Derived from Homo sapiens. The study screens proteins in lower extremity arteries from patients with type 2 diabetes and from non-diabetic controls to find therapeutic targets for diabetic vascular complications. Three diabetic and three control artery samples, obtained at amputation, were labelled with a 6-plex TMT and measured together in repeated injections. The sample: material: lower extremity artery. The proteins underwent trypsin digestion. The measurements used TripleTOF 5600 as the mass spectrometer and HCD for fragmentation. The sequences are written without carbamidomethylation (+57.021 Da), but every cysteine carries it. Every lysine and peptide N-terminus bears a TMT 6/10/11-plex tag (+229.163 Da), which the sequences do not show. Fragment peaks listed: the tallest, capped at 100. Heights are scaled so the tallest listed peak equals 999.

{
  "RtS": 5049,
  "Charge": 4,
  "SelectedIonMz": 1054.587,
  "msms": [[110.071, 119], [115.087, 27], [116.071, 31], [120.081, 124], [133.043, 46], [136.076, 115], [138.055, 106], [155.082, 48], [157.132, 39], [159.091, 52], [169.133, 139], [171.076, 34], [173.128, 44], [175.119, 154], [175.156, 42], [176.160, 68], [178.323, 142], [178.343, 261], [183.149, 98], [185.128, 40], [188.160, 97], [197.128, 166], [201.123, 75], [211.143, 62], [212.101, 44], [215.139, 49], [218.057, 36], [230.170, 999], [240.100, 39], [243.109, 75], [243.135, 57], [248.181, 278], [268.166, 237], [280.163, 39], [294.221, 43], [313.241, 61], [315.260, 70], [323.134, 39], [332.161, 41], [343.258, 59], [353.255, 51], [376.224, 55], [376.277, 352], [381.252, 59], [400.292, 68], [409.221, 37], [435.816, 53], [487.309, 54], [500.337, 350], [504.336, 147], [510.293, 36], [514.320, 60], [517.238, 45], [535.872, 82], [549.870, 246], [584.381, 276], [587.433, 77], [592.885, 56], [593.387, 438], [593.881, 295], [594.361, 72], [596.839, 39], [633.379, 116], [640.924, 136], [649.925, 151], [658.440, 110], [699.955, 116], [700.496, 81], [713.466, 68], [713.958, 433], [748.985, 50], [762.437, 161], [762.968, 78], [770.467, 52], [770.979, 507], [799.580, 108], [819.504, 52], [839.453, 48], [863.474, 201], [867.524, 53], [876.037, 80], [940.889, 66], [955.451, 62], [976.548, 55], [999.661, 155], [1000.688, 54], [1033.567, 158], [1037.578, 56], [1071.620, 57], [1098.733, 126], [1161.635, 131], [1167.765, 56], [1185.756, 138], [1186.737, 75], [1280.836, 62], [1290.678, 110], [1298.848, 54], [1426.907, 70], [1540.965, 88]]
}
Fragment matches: 120.081: immonium F | 133.043: immonium C(cam) | 157.132: int AL-CO | 169.133: int PV-CO | 173.128: int SL-CO | 183.149: int PL-CO | 185.128: int AL | 197.128: int PV | 201.123: int SL | 211.143: int PL | 215.139: int LT | 230.170: intact tag | 243.109: int QN | 243.135: int LE | 268.166: int PVA | 294.221: b1++ | 376.277: y1 | 381.252: int LPVA | 400.292: b3++ | 435.816: b4++ | 487.309: y2-NH3 | 500.337: b5++ | 504.336: y2 | 510.293: int PVALE | 549.870: b6++ | 584.381: b7-H2O++ | 587.433: b1 | 593.387: b7++ | 633.379: y3 | 640.924: b8-H2O++ | 649.925: b8++ | 713.958: b9++ | 770.979: b10++ | 799.580: b3 | 819.504: b11++ | 863.474: y5 | 867.524: b12-NH3++ | 876.037: b12++ | 976.548: y6 | 999.661: b5 | 1033.567: y7 | 1098.733: b6 | 1161.635: y9 | 1167.765: b7-H2O | 1185.756: b7 | 1280.836: b8-H2O | 1290.678: y10 | 1298.848: b8 | 1426.907: b9 | 1540.965: b10
First choice: KLVAEVSLQNPLPVALEGCTFTVEGAGLTEEQK [0.99]
Mods: only the fixed ones
Molecular formula: C179[13C]12H315N42[15N]3O58S
Share of listed intensity explained: 66%
From protein: Protein-glutamine gamma-glutamyltransferase 2 (TGM2, P21980)
Organism: Homo sapiens
Order not shown by the fragments: L2-V3, P13-V23, G25-A26, T29-E30